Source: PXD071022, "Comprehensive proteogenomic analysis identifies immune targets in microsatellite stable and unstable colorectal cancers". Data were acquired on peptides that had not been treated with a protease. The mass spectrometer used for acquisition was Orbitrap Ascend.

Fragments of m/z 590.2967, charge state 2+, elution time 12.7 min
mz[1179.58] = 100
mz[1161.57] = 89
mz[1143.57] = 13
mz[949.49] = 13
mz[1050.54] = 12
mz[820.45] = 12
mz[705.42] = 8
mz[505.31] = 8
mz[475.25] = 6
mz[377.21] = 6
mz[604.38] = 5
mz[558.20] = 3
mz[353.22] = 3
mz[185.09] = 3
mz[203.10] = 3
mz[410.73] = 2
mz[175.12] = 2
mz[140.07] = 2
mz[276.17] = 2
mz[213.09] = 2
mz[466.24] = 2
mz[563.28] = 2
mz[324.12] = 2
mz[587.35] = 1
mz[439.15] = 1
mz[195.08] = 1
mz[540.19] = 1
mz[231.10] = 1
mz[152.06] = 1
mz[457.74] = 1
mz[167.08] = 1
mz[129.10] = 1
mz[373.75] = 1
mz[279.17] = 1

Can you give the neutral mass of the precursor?
The value is 1178.579 Da, the product of (m/z − 1.00728) and 2.

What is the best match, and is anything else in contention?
{"ETEDTVKTTR": 0.99}

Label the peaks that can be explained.
175.12 -> y1, 203.10 -> a2, 213.09 -> b2-18, 231.10 -> b2, 276.17 -> y2, 353.22 -> y6^2, 377.21 -> y3, 410.73 -> y7^2, 466.24 -> y8-18^2, 475.25 -> y8^2, 505.31 -> y4, 558.20 -> b5-18, 587.35 -> y5-17, 604.38 -> y5, 705.42 -> y6, 820.45 -> y7, 949.49 -> y8, 1050.54 -> y9, 1179.58 -> p

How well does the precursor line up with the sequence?
The calculated m/z equals 590.2962; accordingly, the error equals +0.8 ppm.

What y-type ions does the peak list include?
y1, y2, y3, y4, y5, y6, y7, y8 and y9.

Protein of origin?
Dedicator of cytokinesis protein 10 (DOCK10, Q96BY6), residues 343 to 352.

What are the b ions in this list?
b2.